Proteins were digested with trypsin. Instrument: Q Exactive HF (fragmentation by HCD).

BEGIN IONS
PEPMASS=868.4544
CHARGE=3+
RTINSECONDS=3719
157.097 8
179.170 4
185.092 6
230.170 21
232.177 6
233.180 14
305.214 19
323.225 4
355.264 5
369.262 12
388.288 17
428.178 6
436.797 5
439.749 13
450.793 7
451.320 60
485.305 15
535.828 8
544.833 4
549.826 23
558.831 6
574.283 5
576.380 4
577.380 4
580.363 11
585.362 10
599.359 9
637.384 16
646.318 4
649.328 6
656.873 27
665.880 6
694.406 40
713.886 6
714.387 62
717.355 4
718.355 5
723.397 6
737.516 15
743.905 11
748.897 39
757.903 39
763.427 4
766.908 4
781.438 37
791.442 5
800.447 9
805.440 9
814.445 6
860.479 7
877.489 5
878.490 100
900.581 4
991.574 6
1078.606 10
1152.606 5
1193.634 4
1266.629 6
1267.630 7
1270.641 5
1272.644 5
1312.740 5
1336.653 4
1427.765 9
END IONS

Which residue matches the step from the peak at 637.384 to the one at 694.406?
Between the peaks lies a gap of 57.022, matching glycine (G), for which the residue mass is 57.021.

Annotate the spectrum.
y1 +K[+304.2071] 451.320
y2 +E 580.363
y3 +G 637.384
y4 +G 694.406
y5 +S 781.438
y6 +P 878.490
y6^2 439.749
y7 +L 991.574
y8 +S 1078.606
y9 +D 1193.634
b1 +[+304.2071]-K[+304.2071] 737.516
b1^2 369.262
b2 +Y 900.581
b2^2 450.793
y5-H2O 763.427
y6-H2O 860.479
y10-NH3^2 646.318
b3-H3PO4^2 485.305
b4-H3PO4^2 549.826
b5-H3PO4^2 599.359
b6-H3PO4 1312.740
b6-H3PO4^2 656.873
b7-H3PO4 1427.765
b7-H3PO4^2 714.387
b8-H3PO4^2 757.903
b9-H3PO4^2 814.445
int. PS-CO 157.097
int. PS 185.092
int. PSGGE 428.178
cleaved tag 305.214

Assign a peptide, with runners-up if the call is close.
[+304.2071]-K[+304.2071]YS[+79.9663]EVDDSLPSGGEK[+304.2071] (near certain, 99%)

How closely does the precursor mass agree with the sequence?
Calc. m/z 868.4522, error +2.5 ppm.

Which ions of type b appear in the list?
b1 and b2.

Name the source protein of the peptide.
CTD small phosphatase-like protein 2 (Ctdspl2, Q8BG15), residues 26 to 40.

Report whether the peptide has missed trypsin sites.
Yes: after K1 (1 in all).